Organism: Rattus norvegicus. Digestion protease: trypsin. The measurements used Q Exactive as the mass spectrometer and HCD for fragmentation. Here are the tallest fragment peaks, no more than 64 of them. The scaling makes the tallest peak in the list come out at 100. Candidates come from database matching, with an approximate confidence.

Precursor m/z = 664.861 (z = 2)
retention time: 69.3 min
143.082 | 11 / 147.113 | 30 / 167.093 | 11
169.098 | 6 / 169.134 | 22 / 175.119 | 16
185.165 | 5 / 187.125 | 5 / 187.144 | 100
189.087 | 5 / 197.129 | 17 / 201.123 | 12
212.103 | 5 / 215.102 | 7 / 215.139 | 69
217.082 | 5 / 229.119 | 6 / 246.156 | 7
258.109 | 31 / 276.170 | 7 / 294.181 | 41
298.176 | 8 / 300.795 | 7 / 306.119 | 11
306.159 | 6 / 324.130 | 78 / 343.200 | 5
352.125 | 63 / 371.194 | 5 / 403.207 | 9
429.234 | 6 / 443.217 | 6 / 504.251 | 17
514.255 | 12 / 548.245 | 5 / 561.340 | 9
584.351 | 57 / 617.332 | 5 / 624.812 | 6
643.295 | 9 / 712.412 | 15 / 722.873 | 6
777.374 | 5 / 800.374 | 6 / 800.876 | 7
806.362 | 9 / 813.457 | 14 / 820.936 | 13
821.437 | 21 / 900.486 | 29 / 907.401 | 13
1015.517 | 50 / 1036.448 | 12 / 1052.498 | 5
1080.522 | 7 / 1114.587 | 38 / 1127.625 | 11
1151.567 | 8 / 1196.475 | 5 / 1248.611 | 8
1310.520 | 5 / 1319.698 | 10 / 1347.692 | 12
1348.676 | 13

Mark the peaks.
| m/z | ion |
|---|---|
| 175.119 | y1+ |
| 246.156 | y2+ |
| 584.351 | y5+ |
| 712.412 | y6+ |
| 813.457 | y7+ |
| 900.486 | y8+ |
| 1015.517 | y9+ |
| 1114.587 | y10+ |
| 215.139 | b2+ |
| 429.234 | b4+ |
| 197.129 | b2-H2O+ |
| 187.144 | a2+ |

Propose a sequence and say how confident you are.
TLVDSTQPLQAR (firm, 99%)

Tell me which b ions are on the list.
b2 and b4.

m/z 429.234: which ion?
The ion b4+ accounts for m/z 429.234: the first 4 residues (TLVD), charge 1+.

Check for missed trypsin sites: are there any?
Zero missed sites.